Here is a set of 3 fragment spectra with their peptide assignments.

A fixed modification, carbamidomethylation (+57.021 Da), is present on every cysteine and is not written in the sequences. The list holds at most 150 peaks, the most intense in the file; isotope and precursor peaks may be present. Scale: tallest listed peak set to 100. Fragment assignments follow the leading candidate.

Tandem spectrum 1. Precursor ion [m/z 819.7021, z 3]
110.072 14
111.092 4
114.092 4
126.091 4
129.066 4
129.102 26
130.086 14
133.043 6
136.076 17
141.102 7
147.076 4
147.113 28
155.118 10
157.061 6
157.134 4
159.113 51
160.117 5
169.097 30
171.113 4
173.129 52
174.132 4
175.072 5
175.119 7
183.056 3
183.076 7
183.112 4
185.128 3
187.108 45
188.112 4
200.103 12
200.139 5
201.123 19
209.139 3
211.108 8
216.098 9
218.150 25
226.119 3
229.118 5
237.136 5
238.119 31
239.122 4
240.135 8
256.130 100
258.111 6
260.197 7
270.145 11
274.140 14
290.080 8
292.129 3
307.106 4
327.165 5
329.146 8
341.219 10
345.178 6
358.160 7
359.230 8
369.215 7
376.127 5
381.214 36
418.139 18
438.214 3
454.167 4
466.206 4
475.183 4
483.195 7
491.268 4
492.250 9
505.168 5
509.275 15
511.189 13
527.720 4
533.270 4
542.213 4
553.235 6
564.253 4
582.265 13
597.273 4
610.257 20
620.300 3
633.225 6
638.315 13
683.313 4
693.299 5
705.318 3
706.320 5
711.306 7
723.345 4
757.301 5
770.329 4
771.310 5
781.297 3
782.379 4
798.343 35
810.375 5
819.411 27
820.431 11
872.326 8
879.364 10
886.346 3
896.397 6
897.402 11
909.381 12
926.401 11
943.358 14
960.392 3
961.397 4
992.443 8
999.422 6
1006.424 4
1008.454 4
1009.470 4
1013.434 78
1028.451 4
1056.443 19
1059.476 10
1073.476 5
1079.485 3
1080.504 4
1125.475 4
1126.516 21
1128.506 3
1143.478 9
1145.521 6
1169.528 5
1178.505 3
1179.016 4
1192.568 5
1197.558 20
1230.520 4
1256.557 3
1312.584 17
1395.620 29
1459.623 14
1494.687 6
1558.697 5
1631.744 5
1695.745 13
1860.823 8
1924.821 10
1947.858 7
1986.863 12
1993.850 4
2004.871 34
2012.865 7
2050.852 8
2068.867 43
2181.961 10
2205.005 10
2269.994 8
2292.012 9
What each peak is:
immonium H	110.072
y1-H2O	129.102
y1-NH3	130.086
immonium C(cam)	133.043
immonium Y	136.076
internal SS-CO	147.076
y1	147.113
internal SS-H2O	157.061
internal AI-CO	157.134
a2	159.113
a2 isotope	160.117
b2-H2O	169.097
internal LG	171.113
internal SS	175.072
internal AI	185.128
b2	187.108
b2 isotope	188.112
y2-H2O	200.139
y2-NH3	201.123
internal HV-CO	209.139
internal SQ	216.098
y2	218.150
internal HV	237.136
b3-H2O	256.130
b3	274.140
internal CE	290.080
internal QY	292.129
internal SSLG	345.178
b4-H2O	369.215
internal SQC	376.127
y3	381.214
internal QCE	418.139
y4-NH3	492.250
internal SQCE	505.168
y4	509.275
y5-H2O	620.300
y5	638.315
y6	798.343
b10	897.402
b18^2+	909.381
y7	926.401
y18^2+	1006.424
y8	1013.434
y9	1126.516
y22^2+	1178.505
y22^2+ isotope	1179.016
y10	1197.558
y11	1312.584
y12-CH4SO	1395.620
y12	1459.623
y13-CH4SO	1494.687
y13	1558.697
y14-CH4SO	1631.744
y14	1695.745
y17-CH4SO	1860.823
y17	1924.821
y18-CH4SO	1947.858
y18-H2O	1993.850
y19-CH4SO	2004.871
y19-H2O	2050.852
y19	2068.867
y20	2181.961
y22-CH4SO	2292.012
Putative peptide: VSSLGSGGDHVM[+15.9949]DAISQCEQYAK at M+2 0.99
Modifications: oxidation on M12
Molecular formula: C100H159N29O39S2
Intensity explained: 61%
Bonds covered: 20 of 22
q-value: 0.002
Order not fixed by the main ion series: G7-D9

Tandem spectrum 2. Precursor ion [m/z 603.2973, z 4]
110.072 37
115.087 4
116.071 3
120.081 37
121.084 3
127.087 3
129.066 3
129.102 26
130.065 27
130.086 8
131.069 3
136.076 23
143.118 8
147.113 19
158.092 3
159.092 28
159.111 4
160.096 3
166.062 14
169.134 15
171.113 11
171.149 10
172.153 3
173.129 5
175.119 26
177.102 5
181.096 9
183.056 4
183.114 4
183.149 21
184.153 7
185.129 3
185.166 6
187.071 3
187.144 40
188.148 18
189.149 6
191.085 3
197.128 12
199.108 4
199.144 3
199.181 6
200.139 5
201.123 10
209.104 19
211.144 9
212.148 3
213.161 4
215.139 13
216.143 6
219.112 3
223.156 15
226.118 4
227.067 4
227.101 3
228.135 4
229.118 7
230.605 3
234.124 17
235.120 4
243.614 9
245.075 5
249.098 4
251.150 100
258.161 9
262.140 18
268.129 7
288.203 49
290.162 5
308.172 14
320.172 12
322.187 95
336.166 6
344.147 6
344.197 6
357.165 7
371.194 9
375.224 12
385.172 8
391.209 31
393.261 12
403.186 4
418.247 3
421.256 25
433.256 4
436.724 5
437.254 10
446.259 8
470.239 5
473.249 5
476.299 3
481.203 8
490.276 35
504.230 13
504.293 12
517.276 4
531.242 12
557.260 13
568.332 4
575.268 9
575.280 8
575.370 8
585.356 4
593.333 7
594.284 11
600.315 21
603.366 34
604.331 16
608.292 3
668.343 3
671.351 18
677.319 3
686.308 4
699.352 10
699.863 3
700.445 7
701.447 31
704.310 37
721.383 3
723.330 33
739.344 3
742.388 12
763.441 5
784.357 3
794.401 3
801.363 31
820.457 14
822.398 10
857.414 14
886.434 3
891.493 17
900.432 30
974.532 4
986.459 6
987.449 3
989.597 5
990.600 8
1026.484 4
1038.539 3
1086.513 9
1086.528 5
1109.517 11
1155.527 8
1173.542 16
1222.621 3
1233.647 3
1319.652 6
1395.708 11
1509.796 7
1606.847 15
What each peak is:
immonium H	110.072
immonium F	120.081
immonium F isotope	121.084
y1-H2O	129.102
y1-NH3	130.086
y1	147.113
immonium W	159.092
immonium W isotope	160.096
internal GGL	228.135
b4-H2O^2+	243.614
b2-NH3	249.098
y2	262.140
b6-NH3^2+	344.147
y3	375.224
b3-H2O	385.172
b3	403.186
y4	446.259
internal PVWS	470.239
b4	504.230
b5-H2O	557.260
b5	575.268
y5	593.333
internal PVWSPT	668.343
b12-H2O^2+	677.319
b6	704.310
y7	763.441
b7	801.363
y8	820.457
y9	891.493
b8	900.432
y10-CH4SO	974.532
b9	1086.513
b10-H2O	1155.527
b10	1173.542
Putative peptide: HQHTAEPVWSPTM[+15.9949]AGGLFAIDK at M+1 0.95
Modifications: oxidation on M13
Molecular formula: C108H161N29O32S
Intensity explained: 26%
Bonds covered: 16 of 21
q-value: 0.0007
Order not fixed by the main ion series: H1-H3, P11-M13, G16-L17

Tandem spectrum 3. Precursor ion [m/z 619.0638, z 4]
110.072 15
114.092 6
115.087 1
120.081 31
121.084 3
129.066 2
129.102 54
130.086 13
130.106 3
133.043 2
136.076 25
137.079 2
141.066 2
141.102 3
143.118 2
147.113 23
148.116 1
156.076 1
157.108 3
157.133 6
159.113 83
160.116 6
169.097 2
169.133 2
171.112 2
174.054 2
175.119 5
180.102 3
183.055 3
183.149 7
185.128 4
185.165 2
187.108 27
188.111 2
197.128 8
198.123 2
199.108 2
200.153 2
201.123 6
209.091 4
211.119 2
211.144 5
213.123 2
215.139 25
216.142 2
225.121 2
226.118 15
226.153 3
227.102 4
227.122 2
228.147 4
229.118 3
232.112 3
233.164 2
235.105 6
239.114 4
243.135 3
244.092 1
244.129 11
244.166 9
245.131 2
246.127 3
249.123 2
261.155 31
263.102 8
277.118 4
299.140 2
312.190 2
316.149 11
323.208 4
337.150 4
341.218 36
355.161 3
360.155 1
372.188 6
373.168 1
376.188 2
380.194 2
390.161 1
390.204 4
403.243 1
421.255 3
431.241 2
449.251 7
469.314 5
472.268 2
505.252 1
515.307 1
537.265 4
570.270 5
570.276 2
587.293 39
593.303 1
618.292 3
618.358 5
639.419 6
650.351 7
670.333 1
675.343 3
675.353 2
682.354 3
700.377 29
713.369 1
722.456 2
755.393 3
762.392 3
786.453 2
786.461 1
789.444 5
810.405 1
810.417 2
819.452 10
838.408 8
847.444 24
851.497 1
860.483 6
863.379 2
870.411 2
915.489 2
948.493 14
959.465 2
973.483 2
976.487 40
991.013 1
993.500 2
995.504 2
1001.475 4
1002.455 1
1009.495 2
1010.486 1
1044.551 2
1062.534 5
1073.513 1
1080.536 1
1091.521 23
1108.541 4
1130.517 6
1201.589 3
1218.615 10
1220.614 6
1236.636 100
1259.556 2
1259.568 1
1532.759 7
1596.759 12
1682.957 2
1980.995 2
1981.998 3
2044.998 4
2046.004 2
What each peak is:
immonium H	110.072
y1-H2O	129.102
y1-NH3	130.086
y1-H2O isotope	130.106
immonium Y	136.076
immonium Y isotope	137.079
y1	147.113
y1 isotope	148.116
y4^3+	157.108
a2	159.113
a2 isotope	160.116
b2-H2O	169.097
y3^2+	171.112
b2	187.108
b2 isotope	188.111
y2-H2O	226.153
y2	244.166
internal PLT	312.190
b3	316.149
y3-H2O	323.208
y3	341.218
y8-H2O^2+	449.251
y4	469.314
y6	639.419
internal PLTHPE	675.343
y7-CH4SO	722.456
y7	786.453
y8-CH4SO	851.497
y8	915.489
y13-CH4SO	1532.759
y13	1596.759
y17-CH4SO	1980.995
y17-CH4SO isotope	1981.998
y17	2044.998
y17 isotope	2046.004
Putative peptide: SVELPLTHPEYYEEM[+15.9949]GIKPPK 0.90
Modifications: oxidation on M15
Molecular formula: C113H173N25O35S
Precursor mass error: +0.6 ppm
Intensity explained: 35%
Bonds covered: 11 of 20
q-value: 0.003
Order not fixed by the main ion series: S1-V2, P5-H8, P9-E13, G16-I17

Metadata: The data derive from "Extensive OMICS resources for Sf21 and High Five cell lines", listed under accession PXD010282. Species in the dataset: Spodoptera frugiperda and Trichoplusia ni. Proteins were digested with trypsin. Peaks come from MaxQuant's processed lists, in which most multiply charged fragments are given as 1+.